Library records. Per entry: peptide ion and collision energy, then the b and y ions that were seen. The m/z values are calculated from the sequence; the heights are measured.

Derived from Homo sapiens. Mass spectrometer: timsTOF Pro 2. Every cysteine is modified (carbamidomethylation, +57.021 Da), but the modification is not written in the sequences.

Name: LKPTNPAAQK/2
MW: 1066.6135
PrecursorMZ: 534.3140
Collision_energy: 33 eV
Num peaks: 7
346.208 80 y3
417.246 100 y4
514.298 61 y5
722.420 65 b7
729.389 36 y7
793.457 33 b8
826.442 81 y8

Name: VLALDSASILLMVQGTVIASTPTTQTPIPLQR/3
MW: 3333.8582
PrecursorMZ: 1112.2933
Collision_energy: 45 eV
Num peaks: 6
513.314 41 y4
626.356 100 y11^2+
757.409 90 b8
952.557 30 y8
983.577 62 b10
1251.706 42 y11

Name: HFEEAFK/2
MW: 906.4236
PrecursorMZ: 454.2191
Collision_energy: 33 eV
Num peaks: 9
285.135 56 b2
294.181 15 y2
365.218 49 y3
414.177 66 b3
494.261 33 y4
543.220 100 b4
614.257 57 b5
623.304 51 y5
770.372 43 y6

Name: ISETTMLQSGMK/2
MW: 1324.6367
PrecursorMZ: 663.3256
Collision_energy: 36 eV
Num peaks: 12
422.207 17 y4
431.214 46 b4
532.261 49 b5
550.265 97 y5
663.302 63 b6
663.349 9 y6
776.386 26 b7
794.390 26 y7
895.438 100 y8
996.485 57 y9
1125.528 16 y10
1212.560 38 y11

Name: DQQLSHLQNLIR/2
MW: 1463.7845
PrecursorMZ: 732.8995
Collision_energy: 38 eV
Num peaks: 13
244.093 85 b2
372.151 31 b3
485.235 52 b4
515.330 26 y4
643.389 31 y5
709.326 23 b6
756.473 100 y6
893.532 30 y7
950.469 6 b8
980.564 5 y8
1093.648 25 y9
1177.596 27 b10
1221.706 23 y10

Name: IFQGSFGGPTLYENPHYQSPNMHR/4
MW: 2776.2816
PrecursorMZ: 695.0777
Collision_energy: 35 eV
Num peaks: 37
261.160 24 b2
312.178 53 y2
389.218 17 b3
443.218 20 y3
446.240 33 b4
516.738 22 y8^2+
533.272 25 b5
557.261 15 y4
585.267 35 y9^2+
633.793 59 y10^2+
654.314 14 y5
680.340 14 b6
690.815 3 y11^2+
737.362 16 b7
741.346 22 y6
755.336 33 y12^2+
794.383 53 b8
836.868 100 y13^2+
869.405 27 y7
891.436 9 b9
893.410 42 y14^2+
943.934 8 y15^2+
992.460 41 y16^2+
992.484 16 b10
1020.971 7 y17^2+
1032.468 45 y8
1049.482 33 y18^2+
1105.568 18 b11
1123.016 17 y19^2+
1166.532 19 y20^2+
1168.043 19 b21^2+
1169.527 32 y9
1266.580 14 y10
1268.631 6 b12
1380.623 12 y11
1509.665 11 y12
1672.729 3 y13

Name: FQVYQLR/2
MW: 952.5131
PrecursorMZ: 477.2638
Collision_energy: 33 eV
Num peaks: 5
276.134 14 b2
416.262 15 y3
579.325 100 y4
678.393 67 y5
806.452 25 y6

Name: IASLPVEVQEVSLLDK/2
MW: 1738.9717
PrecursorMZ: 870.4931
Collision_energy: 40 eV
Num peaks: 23
262.140 25 y2
272.160 100 b3
375.224 15 y3
385.245 58 b4
482.297 9 b5
488.308 22 y4
575.340 74 y5
581.366 23 b6
674.408 18 y6
710.408 7 b7
803.451 24 y7
809.477 22 b8
931.509 48 y8
937.535 17 b9
1030.578 41 y9
1066.578 4 b10
1159.620 23 y10
1258.689 24 y11
1355.742 59 y12
1468.826 3 y13
1478.846 11 b14
1555.858 13 y14
1626.895 11 y15

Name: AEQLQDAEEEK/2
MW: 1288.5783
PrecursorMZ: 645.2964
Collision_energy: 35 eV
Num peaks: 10
329.146 97 b3
405.198 74 y3
442.230 51 b4
534.241 100 y4
605.278 87 y5
720.305 53 y6
848.363 63 y7
961.447 59 y8
1089.506 67 y9
1218.548 36 y10

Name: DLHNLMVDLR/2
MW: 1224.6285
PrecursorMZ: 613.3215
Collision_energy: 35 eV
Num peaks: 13
288.203 73 y2
366.177 86 b3
403.230 54 y3
480.220 6 b4
502.298 53 y4
593.304 32 b5
633.339 73 y5
724.345 36 b6
746.423 100 y6
823.413 26 b7
860.466 68 y7
938.440 19 b8
997.525 42 y8

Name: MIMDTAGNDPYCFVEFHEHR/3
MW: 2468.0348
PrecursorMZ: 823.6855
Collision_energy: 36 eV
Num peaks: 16
312.178 57 y2
376.172 65 b3
578.279 39 y4
592.247 100 b5
663.284 42 b6
720.305 48 b7
725.348 73 y5
760.841 46 y11^2+
818.354 34 y12^2+
903.886 49 y14^2+
939.405 15 y15^2+
949.375 24 b9
953.459 71 y7
989.929 40 y16^2+
1047.442 16 y17^2+
1112.962 15 y18^2+

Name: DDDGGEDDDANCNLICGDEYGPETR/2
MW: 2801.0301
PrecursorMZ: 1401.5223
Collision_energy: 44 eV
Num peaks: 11
502.262 52 y4
559.283 26 y5
722.347 40 y6
819.228 44 b8
851.389 48 y7
1005.292 100 b10
1023.438 91 y9
1119.334 25 b11
1183.468 41 y10
1296.552 64 y11
1506.492 54 b14

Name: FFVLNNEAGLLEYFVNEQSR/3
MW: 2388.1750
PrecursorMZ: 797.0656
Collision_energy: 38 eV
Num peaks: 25
262.151 37 y2
295.144 100 b2
390.210 47 y3
394.213 88 b3
440.220 82 y7^2+
507.297 38 b4
519.252 60 y4
621.340 59 b5
633.295 71 y5
732.363 98 y6
735.382 56 b6
763.386 36 y13^2+
864.425 54 b7
879.432 64 y7
935.462 37 b8
992.484 71 b9
1042.495 21 y8
1105.568 61 b10
1121.561 10 y19^2+
1171.538 31 y9
1218.652 20 b11
1284.622 65 y10
1347.694 27 b12
1454.727 48 y12
1525.765 47 y13

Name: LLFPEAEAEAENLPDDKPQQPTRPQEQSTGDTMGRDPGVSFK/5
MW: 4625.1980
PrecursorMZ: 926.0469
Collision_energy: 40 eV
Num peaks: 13
227.175 98 b2
374.244 52 b3
597.800 62 y11^2+
600.339 45 b5
634.356 100 y6
671.376 62 b6
800.419 66 b7
906.415 76 y17^2+
1000.499 36 b9
1196.072 54 y22^2+
1314.621 37 b12
1554.722 81 y15
1600.257 77 y29^2+